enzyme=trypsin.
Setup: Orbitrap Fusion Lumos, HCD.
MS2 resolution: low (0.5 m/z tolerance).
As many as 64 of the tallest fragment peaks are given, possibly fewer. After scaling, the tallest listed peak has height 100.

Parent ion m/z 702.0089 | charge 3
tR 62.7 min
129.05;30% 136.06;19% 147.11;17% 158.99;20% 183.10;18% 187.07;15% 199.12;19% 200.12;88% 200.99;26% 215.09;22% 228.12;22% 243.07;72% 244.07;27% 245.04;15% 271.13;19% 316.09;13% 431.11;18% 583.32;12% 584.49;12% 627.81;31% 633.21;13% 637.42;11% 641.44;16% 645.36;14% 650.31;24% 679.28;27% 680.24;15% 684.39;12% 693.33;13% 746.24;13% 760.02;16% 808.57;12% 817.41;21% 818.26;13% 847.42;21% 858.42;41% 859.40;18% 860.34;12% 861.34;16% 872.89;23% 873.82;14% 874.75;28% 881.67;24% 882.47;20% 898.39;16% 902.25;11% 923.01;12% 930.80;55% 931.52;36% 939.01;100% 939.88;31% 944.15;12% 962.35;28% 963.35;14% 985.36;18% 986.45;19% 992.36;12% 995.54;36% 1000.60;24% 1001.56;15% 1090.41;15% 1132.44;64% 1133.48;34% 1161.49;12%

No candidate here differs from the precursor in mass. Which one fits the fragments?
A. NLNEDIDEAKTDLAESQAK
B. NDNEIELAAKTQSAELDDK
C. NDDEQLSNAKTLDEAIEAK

Candidate A. Matched b and y ions by option: 17 for A, 3 for B and 3 for C.

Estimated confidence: 99%
Fragment ions: 147.11 y1, 633.21 y6, 746.24 y7, 861.34 y8, 962.35 y9, 1090.41 y10, 1161.49 y11, 760.02 y14++, 817.41 y15++, 939.01 y17++, 995.54 y18++, 228.12 b2, 944.15 b17++, 129.05 y1-H2O, 200.12 a2 or y2-H2O, 431.11 y12+++ or y8++, 963.35 y9 isotope